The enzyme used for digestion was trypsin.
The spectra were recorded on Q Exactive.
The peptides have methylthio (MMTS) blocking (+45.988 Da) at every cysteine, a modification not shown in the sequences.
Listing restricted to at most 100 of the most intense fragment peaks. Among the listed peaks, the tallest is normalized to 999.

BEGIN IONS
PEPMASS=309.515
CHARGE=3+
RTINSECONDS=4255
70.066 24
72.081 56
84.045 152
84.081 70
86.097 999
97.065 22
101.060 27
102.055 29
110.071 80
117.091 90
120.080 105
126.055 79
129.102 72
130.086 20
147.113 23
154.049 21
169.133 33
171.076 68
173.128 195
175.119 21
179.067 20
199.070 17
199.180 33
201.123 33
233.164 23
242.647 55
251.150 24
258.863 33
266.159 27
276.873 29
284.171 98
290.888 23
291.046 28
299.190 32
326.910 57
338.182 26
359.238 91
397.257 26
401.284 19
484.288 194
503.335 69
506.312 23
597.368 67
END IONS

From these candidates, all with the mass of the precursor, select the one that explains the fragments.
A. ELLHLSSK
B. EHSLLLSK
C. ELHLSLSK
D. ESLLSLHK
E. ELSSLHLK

D, which is ESLLSLHK.

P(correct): 0.99
Explained peaks: 147.113 y1 +K; 284.171 y2 +H; 397.257 y3 +L; 484.288 y4 +S; 242.647 y4^2; 597.368 y5 +L; 299.190 y5^2; 129.102 y1-H2O; 130.086 y1-NH3; 266.159 y2-H2O; 199.070 b2-H2O; 102.055 a1; 173.128 SL-CO internal; 201.123 SL internal; 251.150 LH internal; 338.182 SLH internal; 84.045 imm. E-H2O; 84.081 imm. K-NH3; 86.097 imm. L/I; 110.071 imm. H